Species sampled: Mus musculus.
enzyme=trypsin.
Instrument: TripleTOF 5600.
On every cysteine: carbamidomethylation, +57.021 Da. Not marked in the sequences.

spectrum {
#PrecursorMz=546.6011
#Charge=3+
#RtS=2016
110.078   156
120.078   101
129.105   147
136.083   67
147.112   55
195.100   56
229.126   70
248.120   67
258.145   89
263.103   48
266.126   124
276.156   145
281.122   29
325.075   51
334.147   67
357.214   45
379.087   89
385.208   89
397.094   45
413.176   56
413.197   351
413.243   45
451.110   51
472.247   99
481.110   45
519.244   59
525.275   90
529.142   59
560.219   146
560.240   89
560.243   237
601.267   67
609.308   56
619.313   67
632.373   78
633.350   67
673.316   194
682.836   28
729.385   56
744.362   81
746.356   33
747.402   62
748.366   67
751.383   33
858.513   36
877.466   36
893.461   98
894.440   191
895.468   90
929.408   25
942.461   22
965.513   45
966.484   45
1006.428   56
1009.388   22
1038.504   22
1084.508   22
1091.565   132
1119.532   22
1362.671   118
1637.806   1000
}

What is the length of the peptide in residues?
The peptide has 14 residues.

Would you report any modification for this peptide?
Yes. On the peptide: oxidation on M5.

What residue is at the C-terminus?
Lysine, K.

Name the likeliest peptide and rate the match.
HGAFM(+15.99)LAFDLKDEK (99%)

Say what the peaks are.
mz,ion
147.112,y1
276.156,y2
632.373,y5
747.402,y6
894.440,y7
965.513,y8
266.126,b3
413.197,b4
560.219,b5
673.316,b6
744.362,b7
1006.428,b9
1119.532,b10
1362.671,b12
746.356,b13++
129.105,y1-H2O
258.145,y2-H2O
729.385,y6-H2O
248.120,b3-H2O
525.275,p-CH4SO+++
1637.806,p
357.214,DLK internal
120.078,immonium F

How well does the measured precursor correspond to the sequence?
Calculated m/z: 546.6046; error: -6.4 ppm.